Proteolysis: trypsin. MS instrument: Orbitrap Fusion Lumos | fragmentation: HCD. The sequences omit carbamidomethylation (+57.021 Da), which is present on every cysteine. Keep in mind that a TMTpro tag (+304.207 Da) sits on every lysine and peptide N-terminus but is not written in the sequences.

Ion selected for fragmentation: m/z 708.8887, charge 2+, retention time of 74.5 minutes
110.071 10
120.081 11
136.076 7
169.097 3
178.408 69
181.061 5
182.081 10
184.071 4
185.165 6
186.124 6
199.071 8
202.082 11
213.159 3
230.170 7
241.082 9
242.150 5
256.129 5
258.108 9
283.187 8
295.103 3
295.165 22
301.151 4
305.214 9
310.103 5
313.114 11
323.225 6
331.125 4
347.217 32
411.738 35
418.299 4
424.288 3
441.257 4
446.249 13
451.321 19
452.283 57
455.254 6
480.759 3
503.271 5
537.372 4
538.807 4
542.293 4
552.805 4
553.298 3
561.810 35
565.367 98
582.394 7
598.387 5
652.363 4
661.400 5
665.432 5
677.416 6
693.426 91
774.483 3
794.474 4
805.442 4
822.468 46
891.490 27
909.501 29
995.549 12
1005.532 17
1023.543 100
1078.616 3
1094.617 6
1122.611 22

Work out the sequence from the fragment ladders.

The precursor at m/z 708.8887 with charge 2+ has a neutral mass of 1415.763 Da.

Take a proton (1.007) as the start and read the b series from the N-terminus:
b1 452.283: +451.276 = F with the terminal +304.21
b2 565.367: +113.084 = L/I
b3 693.426: +128.059 = Q
b4 822.468: +129.042 = E
b5 909.501: +87.033 = S
b6 1023.543: +114.042 = N
b7 1122.611: +99.068 = V
Subtracting water and the last b ion from MH+: 276.15 = a mass that would fit L/I + Y

Partial sequence: FLQESNV[276.15]. Mass does not tell L from I, so L stands for either.

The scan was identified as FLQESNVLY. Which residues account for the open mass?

LY accounts for the 276.15 gap (calc. 276.147).
Its calculated mass is 1415.762 Da, and the precursor gives 1415.763.

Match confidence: 0.99
Interpreted peaks: 120.08 is imm(F) | 136.08 is imm(Y) | 182.08 is y1 | 184.07 is SN-H2O internal | 185.17 is VL-CO internal | 202.08 is SN internal | 213.16 is VL internal | 242.15 is LQ internal | 258.11 is QE internal | 295.17 is y2 | 301.15 is SNV internal | 305.21 is cleaved tag | 313.11 is ESN-H2O internal | 331.13 is ESN internal | 424.29 is a1 | 452.28 is b1 | 537.37 is a2 | 565.37 is b2 | 665.43 is a3 | 693.43 is b3 | 794.47 is a4 | 805.44 is b4-NH3 | 822.47 is b4 | 891.49 is b5-H2O | 909.50 is b5 | 995.55 is a6 | 1005.53 is b6-H2O | 1023.54 is b6 | 1094.62 is a7 | 1122.61 is b7